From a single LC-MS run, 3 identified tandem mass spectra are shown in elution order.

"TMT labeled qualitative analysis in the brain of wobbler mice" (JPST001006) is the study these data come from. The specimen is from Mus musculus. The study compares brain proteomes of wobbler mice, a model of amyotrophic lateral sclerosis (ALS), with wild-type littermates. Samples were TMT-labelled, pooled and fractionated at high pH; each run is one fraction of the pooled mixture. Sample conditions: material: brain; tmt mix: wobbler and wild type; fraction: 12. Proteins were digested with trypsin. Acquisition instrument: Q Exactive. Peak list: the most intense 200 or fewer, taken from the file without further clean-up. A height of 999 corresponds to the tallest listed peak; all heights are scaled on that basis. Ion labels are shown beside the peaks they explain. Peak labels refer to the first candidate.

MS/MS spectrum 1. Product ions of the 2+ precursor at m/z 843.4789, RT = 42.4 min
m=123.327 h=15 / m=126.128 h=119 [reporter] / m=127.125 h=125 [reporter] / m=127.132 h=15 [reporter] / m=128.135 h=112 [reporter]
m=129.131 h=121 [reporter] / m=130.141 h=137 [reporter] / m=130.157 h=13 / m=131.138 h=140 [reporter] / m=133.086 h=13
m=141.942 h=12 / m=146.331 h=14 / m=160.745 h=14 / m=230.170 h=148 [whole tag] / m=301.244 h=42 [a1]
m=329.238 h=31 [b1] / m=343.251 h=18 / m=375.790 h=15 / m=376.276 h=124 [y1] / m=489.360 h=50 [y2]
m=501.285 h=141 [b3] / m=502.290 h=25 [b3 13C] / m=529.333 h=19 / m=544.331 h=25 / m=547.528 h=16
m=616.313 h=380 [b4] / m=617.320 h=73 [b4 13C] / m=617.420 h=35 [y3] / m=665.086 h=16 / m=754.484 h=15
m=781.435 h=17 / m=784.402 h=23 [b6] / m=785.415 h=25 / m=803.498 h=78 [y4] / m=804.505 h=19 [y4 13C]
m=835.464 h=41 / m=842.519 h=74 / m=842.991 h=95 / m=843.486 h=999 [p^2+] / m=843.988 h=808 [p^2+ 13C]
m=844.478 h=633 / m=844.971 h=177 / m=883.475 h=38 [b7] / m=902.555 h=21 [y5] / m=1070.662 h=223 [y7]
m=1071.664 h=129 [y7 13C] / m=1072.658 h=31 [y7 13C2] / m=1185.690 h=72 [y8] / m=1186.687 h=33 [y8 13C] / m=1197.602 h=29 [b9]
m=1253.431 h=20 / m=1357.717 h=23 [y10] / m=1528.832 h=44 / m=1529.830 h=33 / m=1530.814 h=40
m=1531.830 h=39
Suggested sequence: [TMT6plex]-VGDDPAVWQLK[TMT6plex] (99%)
Error: -7.2 ppm | Organism: Mus musculus

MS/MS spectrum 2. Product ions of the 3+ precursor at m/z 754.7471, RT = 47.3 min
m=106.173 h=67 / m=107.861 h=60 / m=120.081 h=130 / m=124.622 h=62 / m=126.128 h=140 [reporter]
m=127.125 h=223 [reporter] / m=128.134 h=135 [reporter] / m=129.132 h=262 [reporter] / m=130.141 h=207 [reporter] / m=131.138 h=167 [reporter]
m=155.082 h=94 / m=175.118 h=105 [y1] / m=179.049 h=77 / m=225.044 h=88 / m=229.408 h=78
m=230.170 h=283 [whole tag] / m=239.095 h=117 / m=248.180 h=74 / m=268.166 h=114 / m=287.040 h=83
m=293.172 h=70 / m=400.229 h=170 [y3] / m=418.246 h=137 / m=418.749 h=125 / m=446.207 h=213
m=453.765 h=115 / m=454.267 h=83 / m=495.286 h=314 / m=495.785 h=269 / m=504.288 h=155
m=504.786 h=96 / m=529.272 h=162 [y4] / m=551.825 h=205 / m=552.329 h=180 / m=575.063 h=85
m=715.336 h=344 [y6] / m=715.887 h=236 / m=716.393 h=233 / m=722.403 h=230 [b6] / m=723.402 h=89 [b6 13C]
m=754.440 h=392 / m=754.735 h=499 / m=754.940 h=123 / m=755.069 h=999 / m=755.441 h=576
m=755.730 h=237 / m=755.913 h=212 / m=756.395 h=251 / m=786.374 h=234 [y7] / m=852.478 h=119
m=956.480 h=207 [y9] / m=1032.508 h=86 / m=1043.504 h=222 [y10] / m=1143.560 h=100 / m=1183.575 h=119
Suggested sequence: [TMT6plex]-GPPPSGIATLVSGIAGEEPQR (90%)
Error: -1.1 ppm | Organism: Mus musculus

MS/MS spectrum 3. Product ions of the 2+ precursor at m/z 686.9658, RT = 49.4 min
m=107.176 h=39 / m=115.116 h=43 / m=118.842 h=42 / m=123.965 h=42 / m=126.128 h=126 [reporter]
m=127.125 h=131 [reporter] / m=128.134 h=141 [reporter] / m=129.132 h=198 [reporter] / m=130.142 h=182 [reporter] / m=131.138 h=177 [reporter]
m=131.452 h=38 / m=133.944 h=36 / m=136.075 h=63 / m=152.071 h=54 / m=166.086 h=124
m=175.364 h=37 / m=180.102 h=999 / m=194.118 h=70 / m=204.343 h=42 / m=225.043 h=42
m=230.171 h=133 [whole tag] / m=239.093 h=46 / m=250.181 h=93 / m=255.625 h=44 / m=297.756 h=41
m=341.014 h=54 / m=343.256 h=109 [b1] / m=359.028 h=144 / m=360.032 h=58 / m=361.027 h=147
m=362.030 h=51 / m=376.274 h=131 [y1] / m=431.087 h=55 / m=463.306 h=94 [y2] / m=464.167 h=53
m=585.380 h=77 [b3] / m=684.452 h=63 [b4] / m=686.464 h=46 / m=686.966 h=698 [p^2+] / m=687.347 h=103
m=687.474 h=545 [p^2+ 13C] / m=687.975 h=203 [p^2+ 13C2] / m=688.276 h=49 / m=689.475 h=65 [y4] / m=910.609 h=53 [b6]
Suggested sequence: [TMT6plex]-LLEVLISK[TMT6plex] (98%)
Error: +4.6 ppm